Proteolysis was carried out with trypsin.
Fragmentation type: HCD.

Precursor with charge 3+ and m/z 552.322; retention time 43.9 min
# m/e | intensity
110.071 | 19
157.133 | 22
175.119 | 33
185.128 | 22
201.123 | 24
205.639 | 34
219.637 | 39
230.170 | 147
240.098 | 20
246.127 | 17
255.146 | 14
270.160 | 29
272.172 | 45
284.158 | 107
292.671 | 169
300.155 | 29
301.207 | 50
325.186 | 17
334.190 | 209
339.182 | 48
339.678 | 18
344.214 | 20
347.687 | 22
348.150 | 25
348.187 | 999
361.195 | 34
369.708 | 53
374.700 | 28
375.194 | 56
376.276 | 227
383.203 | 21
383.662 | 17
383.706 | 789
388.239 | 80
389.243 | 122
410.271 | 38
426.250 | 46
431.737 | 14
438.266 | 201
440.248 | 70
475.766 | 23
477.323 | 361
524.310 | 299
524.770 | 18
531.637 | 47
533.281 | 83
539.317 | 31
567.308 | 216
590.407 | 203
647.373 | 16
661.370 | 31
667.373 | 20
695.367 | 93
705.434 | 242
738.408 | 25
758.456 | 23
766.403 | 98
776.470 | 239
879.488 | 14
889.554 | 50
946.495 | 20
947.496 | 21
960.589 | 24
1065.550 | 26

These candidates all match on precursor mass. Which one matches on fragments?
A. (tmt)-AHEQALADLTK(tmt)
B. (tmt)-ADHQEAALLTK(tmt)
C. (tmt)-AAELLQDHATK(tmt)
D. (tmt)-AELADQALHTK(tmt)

(tmt)-AHEQALADLTK(tmt), labeled A.

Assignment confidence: secure, 99%
Marked peaks: 110.071 [immonium H]; 157.133 [int. AL-CO]; 185.128 [int. AL]; 219.637 [b2++]; 230.170 [tag ion]; 284.158 [b3++]; 300.155 [int. LAD]; 301.207 [b1]; 339.182 [b4-H2O++]; 339.678 [b4-NH3++]; 344.214 [y4-H2O++]; 348.187 [b4++]; 374.700 [b5-H2O++]; 375.194 [b5-NH3++]; 376.276 [y1]; 383.706 [b5++]; 410.271 [a2]; 431.737 [b6-NH3++]; 438.266 [b2]; 440.248 [b6++]; 475.766 [b7++]; 477.323 [y2]; 524.770 [b8-NH3++]; 533.281 [b8++]; 539.317 [a3]; 567.308 [b3]; 590.407 [y3]; 667.373 [a4]; 695.367 [b4]; 705.434 [y4]; 738.408 [a5]; 758.456 [y5-H2O]; 766.403 [b5]; 776.470 [y5]; 879.488 [b6]; 889.554 [y6]; 960.589 [y7]; 1065.550 [b8]